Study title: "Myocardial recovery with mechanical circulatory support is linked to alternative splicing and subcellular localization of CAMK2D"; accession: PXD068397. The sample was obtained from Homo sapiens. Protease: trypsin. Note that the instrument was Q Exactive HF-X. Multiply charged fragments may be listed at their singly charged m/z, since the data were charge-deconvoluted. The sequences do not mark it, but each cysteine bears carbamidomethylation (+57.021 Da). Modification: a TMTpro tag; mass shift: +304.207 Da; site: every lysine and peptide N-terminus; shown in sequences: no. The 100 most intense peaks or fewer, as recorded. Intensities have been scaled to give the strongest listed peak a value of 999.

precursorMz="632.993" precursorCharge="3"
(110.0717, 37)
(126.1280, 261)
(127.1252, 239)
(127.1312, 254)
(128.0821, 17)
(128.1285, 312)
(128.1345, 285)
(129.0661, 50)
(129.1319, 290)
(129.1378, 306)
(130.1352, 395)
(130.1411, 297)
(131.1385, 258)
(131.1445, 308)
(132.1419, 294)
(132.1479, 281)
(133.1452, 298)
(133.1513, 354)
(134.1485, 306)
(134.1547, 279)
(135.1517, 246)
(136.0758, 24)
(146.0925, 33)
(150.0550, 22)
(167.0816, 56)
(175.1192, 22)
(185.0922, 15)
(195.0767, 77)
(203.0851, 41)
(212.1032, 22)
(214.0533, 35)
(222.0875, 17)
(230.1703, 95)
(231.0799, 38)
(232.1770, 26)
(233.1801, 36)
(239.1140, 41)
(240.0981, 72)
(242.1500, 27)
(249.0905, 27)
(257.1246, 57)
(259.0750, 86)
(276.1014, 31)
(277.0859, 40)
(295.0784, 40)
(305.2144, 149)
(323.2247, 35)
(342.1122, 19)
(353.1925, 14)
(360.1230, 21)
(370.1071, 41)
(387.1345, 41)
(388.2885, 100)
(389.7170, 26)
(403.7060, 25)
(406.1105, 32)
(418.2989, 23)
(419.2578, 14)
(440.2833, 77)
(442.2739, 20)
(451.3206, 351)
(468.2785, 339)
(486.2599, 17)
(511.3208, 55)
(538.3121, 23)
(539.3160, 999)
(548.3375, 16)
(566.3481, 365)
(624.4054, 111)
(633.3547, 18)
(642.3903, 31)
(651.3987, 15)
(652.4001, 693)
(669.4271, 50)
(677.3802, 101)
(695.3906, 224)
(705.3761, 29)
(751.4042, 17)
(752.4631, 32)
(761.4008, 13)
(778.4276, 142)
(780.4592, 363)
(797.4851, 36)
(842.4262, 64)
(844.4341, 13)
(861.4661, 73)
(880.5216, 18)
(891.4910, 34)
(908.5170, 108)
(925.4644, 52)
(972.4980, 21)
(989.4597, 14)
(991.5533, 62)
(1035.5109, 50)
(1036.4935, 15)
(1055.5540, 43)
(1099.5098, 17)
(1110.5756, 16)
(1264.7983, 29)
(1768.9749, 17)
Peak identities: 451.32: y1 +K | 566.35: y2 +D | 695.39: y3 +E | 842.43: y4 +M[Oxidation] | 989.46: y5 +M[Oxidation] | 468.28: b1 +Y | 539.32: b2 +A | 652.40: b3 +I | 780.46: b4 +Q | 908.52: b5 +Q | 1055.55: b6 +M[Oxidation] | 548.34: y2-18 | 677.38: y3-18 | 778.43: y4-64 | 925.46: y5-64 | 1099.51: y6-18 | 891.49: b5-17 | 991.55: b6-64 | 440.28: a1 | 511.32: a2 | 624.41: a3 | 752.46: a4 | 880.52: a5 | 242.15: internal-IQ | 249.09: internal-M[Oxidation]E-28 | 257.12: internal-QQ | 259.08: internal-M[Oxidation]E-18 | 276.10: internal-QM[Oxidation] | 277.09: internal-M[Oxidation]E | 295.08: internal-M[Oxidation]M[Oxidation] | 136.08: imm. Y | 305.21: whole tag | 126.13: reporter | 127.13: reporter | 127.13: reporter | 128.13: reporter | 128.13: reporter | 129.13: reporter | 129.14: reporter | 130.14: reporter | 130.14: reporter | 131.14: reporter | 131.14: reporter | 132.14: reporter | 132.15: reporter | 133.15: reporter | 133.15: reporter | 134.15: reporter | 134.15: reporter | 135.15: reporter
Putative IDs:
* YAIQQM[Oxidation]M[Oxidation]EDK [0.99]
Mods: oxidation on M6 and oxidation on M7
Monoisotopic mass: 1895.9618 Da
Cleavages seen: 9 of 9
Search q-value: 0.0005
Source protein: Myomesin-2 (MYOM2, P54296)
Position in protein: 129-138
Organism: Homo sapiens
Precursor neutral mass: 1895.957 Da